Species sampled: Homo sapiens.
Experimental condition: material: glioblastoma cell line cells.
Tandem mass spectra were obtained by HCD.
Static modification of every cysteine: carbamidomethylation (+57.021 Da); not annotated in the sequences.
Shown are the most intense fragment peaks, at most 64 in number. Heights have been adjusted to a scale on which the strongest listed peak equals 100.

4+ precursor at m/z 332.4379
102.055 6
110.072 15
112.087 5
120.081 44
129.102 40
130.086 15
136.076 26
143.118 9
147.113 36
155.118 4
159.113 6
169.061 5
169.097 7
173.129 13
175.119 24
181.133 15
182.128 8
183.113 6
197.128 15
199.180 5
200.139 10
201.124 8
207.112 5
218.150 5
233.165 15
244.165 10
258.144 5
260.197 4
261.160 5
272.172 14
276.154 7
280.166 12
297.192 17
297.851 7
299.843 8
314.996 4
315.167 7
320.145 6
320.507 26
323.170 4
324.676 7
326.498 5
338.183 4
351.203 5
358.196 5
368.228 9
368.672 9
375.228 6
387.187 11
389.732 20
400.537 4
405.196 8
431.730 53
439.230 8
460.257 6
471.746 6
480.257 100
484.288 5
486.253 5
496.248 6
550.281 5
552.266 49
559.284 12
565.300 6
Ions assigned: {"y1 +R": 175.119, "y5": 559.284, "y6 2+ +R": 358.196, "y7 2+ +F": 431.730, "y8 2+ +P": 480.257, "y8 3+": 320.507, "b2 +KA": 200.139, "b3 +P": 297.192, "b4 +A": 368.228, "y8-NH3 2+": 471.746, "b2-H2O": 182.128, "b2-NH3": 183.113, "b3-NH3": 280.166, "b4-NH3": 351.203, "b9-NH3 2+": 460.257, "internal AP": 169.097, "imm E": 102.055, "imm R-NH3": 112.087, "imm F": 120.081}
Top candidate: KAPAPFRPASER [99%]
Mods: none
Formula: C59H95N19O16
Calculated mass: 1325.7204 Da
Precursor mass error: +1.6 ppm
Explained intensity: 43%
Cleavages seen: 7 of 11
Protein match: 182 kDa tankyrase-1-binding protein (TNKS1BP1, Q9C0C2)
Position in protein: 144-155
Species: Homo sapiens
Stretches of unproven order: K1-A2, P8-E11